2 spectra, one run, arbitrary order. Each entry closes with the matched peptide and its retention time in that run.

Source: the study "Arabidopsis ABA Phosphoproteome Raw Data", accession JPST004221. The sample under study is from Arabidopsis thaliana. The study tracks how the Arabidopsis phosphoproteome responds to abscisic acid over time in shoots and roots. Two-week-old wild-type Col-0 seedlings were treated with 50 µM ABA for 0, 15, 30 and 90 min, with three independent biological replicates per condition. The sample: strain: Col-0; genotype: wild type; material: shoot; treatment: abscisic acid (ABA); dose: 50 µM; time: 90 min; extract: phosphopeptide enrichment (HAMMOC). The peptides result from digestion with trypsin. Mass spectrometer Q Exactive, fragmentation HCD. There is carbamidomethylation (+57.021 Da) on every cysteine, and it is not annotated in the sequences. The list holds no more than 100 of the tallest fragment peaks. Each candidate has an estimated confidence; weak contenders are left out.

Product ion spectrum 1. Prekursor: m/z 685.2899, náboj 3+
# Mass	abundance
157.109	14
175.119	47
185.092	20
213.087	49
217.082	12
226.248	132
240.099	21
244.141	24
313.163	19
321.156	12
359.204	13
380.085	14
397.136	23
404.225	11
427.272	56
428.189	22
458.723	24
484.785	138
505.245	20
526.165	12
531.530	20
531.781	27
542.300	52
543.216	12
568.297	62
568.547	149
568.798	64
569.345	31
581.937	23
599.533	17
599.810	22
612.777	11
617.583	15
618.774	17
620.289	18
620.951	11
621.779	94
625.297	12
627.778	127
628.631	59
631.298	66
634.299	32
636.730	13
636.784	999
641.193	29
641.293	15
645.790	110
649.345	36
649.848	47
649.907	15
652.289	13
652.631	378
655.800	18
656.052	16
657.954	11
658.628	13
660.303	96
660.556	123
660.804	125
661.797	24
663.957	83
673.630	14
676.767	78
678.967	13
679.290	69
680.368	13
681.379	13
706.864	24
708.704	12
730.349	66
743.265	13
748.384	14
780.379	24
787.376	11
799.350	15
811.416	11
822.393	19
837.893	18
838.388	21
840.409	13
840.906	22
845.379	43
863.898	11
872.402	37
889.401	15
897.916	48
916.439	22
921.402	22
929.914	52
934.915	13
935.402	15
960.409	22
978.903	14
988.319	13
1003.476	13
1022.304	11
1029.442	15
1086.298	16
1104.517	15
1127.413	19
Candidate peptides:
  PDS[+79.9663]DM[+15.9949]DVDDDRKPIPSR (confident)
Labelled peaks: 175.119 = y1; 359.204 = y3; 569.345 = y5; 427.272 = y7++; 484.785 = y8++; 542.300 = y9++; 599.810 = y10++; 649.345 = y11++; 706.864 = y12++; 780.379 = y13++; 837.893 = y14++; 978.903 = y16++; 213.087 = b2; 380.085 = b3; 1086.298 = b9; 743.265 = b12++; 157.109 = y1-H2O; 244.141 = y2-H2O; 748.384 = y13-CH4SO++; 872.402 = y15-H3PO4++; 929.914 = y16-H3PO4++; 397.136 = b4-H3PO4; 988.319 = b9-H3PO4; 1022.304 = b9-CH4SO; 799.350 = b14-H3PO4++; 185.092 = a2; 652.631 = parent-H3PO4+++; 663.957 = parent-CH4SO+++; 679.290 = parent-H2O+++; 649.848 = y11++ M+1; 838.388 = y14++ M+1
RT (min): 29.9

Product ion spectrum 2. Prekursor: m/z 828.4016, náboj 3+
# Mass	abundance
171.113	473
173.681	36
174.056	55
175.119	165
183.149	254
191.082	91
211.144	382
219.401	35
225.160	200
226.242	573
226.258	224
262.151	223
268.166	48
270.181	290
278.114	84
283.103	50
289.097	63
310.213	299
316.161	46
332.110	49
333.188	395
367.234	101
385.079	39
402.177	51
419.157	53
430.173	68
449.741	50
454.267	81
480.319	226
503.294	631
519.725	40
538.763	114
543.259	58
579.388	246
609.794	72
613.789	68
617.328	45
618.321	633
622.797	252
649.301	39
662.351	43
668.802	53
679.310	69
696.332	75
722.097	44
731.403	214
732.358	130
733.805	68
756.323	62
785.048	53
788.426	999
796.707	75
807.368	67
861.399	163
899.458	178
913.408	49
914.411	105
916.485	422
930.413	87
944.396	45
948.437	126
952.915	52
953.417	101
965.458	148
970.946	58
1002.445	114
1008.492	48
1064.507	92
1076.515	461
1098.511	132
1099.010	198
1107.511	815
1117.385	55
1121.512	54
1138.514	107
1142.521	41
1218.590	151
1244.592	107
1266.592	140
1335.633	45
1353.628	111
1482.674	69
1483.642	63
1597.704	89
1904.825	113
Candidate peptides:
  GLVPLVGSYDESW[+3.9949]CQGLDGLASR (fairly confident)
Labelled peaks: 175.119 = y1; 262.151 = y2; 333.188 = y3; 503.294 = y5; 618.321 = y6; 731.403 = y7; 788.426 = y8; 916.485 = y9; 1076.515 = y10; 538.763 = y10++; 1266.592 = y11; 1353.628 = y12; 1482.674 = y13; 1597.704 = y14; 1904.825 = y17; 952.915 = y17++; 1002.445 = y18++; 1107.511 = y20++; 171.113 = b2; 270.181 = b3; 367.234 = b4; 480.319 = b5; 579.388 = b6; 316.161 = y3-NH3; 899.458 = y9-NH3; 449.741 = y9-H2O++; 668.802 = y12-NH3++; 944.396 = y17-NH3++; 1098.511 = y20-H2O++; 1099.010 = y20-NH3++; 183.149 = int PL-CO; 211.144 = int PL; 278.114 = int SW[+3.9949]; 289.097 = int CQ; 310.213 = int LVP; 332.110 = int DES; 454.267 = int PLVGS; 617.328 = int PLVGSY; 953.417 = y17++ M+1
RT (min): 108.5